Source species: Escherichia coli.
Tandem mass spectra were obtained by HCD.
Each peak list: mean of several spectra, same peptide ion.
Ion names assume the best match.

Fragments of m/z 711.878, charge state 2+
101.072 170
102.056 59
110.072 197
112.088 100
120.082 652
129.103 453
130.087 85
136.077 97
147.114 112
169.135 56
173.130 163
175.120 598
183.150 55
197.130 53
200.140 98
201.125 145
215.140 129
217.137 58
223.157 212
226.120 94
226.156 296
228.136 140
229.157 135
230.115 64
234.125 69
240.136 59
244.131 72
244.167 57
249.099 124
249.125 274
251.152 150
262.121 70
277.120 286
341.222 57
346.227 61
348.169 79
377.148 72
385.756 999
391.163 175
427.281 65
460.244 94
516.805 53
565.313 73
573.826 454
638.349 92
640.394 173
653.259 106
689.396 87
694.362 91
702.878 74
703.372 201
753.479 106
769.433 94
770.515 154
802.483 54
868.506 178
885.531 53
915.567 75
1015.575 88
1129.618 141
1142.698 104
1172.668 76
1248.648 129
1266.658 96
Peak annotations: y6++ 385.76 | immonium F 120.08 | y1+ 175.12 | y9++ 573.83 | b2+ 277.12 | a2+ 249.13 | parent-NH3++ 703.37 | y7-NH3+ 868.51 | b3+ 391.16 | y5-NH3+ 640.39 | y9-NH3+ 1129.62 | internal-IN 228.14 | b10+ 1248.65 | y6-NH3+ 753.48 | b5+ 653.26 | immonium R-NH3 112.09 | internal-IN-CO 200.14 | y10++ 638.35 | y8-NH3+ 1015.58 | parent-H2O++ 702.88 | y9-NH3++ 565.31 | internal-NFD 377.15 | internal-NF 262.12 | internal-NF-CO 234.13 | y3-NH3+ 427.28 | immonium E 102.06 | y8++ 516.81 | y7+ 885.53
Top candidate: FENFDINVLRR
Probability correct: 99%
Calculated monoisotopic mass: 1421.7415 Da | From protein: Pyrimidine/purine nucleotide 5'-monophosphate nucleosidase (ppnN, P0ADR8) | Protein positions: 58-68 | Residues the ladder does not order: I6-R10